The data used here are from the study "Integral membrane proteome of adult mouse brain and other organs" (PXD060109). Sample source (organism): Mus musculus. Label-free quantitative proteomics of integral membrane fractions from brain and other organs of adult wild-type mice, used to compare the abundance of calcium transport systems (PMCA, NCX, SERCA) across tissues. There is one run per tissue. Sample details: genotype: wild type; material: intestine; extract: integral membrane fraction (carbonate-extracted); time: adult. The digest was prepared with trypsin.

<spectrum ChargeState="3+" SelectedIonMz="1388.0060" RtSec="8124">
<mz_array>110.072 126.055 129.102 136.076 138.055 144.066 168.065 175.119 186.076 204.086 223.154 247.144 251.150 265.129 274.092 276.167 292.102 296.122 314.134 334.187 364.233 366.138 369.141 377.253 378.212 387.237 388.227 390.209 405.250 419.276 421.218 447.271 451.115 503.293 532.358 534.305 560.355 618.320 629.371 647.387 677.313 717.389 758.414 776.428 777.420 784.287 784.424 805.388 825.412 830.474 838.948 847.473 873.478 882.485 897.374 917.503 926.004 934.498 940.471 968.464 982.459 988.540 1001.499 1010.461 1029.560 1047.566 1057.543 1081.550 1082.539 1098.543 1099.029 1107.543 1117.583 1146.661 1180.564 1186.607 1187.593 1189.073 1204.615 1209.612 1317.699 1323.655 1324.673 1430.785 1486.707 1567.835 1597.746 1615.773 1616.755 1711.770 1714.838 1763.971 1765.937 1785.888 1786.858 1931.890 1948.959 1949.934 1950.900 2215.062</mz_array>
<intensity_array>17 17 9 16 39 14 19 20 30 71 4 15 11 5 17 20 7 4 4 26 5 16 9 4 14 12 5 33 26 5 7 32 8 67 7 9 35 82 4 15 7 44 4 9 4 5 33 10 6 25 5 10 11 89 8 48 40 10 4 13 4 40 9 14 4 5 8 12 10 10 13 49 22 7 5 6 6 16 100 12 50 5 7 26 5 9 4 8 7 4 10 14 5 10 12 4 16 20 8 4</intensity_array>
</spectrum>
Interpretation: KLYPSESYLQNYEVAYPDC[Trioxidation]SPVHLISEASLVDLNTR (90%)
Modifications: trioxidation on C19
Formula: C184H281N45O63S
Calculated monoisotopic mass: 4160.9889 Da
Error: +1.8 ppm
Bonds covered: 27 of 35
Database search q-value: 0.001
Neutral mass: 4160.996 Da
Order not shown by the fragments: K1-Y3, P4-Y8, P17-D18, P21-V22
Interpreted peaks: 175.119: y1; 276.167: y2; 390.209: y3; 503.293: y4; 618.320: y5; 717.389: y6; 830.474: y7; 917.503: y8; 988.540: y9; 1117.583: y10; 1204.615: y11; 1317.699: y12; 1430.785: y13; 1567.835: y14; 784.424: y14²⁺; 1763.971: y16; 882.485: y16²⁺; 926.004: y17²⁺; 1001.499: y18²⁺; 1107.543: y20²⁺; 1189.073: y21²⁺; 405.250: b3; 968.464: b8; 1081.550: b9; 1209.612: b10; 1323.655: b11; 1486.707: b12; 1615.773: b13; 1714.838: b14; 1186.607: y11-H2O; 1187.593: y11-NH3; 873.478: y16-H2O²⁺; 1098.543: y20-H2O²⁺; 1099.029: y20-NH3²⁺; 1180.564: y21-NH3²⁺; 387.237: b3-H2O; 388.227: b3-NH3; 1931.890: b16-NH3; 377.253: a3; 940.471: a8; 223.154: internal HL-CO; 251.150: internal HL; 296.122: internal PSE-H2O; 314.134: internal PSE; 334.187: internal PVH; 364.233: internal HLI; 421.218: internal SPVH; 447.271: internal PVHL; 451.115: internal PDC[Trioxidation]S; 560.355: internal PVHLI; 647.387: internal PVHLIS; 677.313: internal PSESYL; 110.072: H immonium; 136.076: Y immonium